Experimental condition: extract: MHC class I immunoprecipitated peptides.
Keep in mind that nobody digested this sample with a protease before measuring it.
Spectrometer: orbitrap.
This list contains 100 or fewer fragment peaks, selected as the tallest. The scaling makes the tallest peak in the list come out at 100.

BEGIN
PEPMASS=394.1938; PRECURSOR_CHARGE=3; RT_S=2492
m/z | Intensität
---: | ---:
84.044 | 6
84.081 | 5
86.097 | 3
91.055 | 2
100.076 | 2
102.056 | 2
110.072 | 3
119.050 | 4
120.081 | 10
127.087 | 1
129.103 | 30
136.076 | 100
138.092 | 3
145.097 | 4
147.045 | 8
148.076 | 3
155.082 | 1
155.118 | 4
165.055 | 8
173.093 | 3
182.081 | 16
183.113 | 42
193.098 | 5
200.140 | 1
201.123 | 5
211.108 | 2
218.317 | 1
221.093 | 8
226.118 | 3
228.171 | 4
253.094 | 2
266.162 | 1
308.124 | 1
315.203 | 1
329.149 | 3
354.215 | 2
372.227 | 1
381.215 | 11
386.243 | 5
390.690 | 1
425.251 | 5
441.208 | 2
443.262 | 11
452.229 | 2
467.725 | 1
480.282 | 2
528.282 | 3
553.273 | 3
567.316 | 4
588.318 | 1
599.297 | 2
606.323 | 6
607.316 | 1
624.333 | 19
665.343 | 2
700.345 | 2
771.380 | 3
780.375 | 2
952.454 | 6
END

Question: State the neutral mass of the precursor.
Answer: Taking the proton mass 1.00728 off the m/z and then multiplying by 3 gives 1179.560 Da.

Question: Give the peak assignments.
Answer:
182.081 y1 +Y
329.149 y2 +F
528.282 y4 +KA
665.343 y5 +H
780.375 y6 +D
390.690 y6^2
441.208 y7^2 +T
952.454 y8 +A
467.725 y8-18^2
211.108 b2-18
102.056 a1
201.123 a2
145.097 internal-AT-28
155.082 internal-AT-18
173.093 internal-AT
200.140 internal-KA
253.094 internal-DH
266.162 internal-HK
452.229 internal-DHKA
84.044 Imm-E-18
84.081 Imm-K-17
110.072 Imm-H
120.081 Imm-F
136.076 Imm-Y

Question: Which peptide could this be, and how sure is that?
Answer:
  EVATDHKAFY, 99%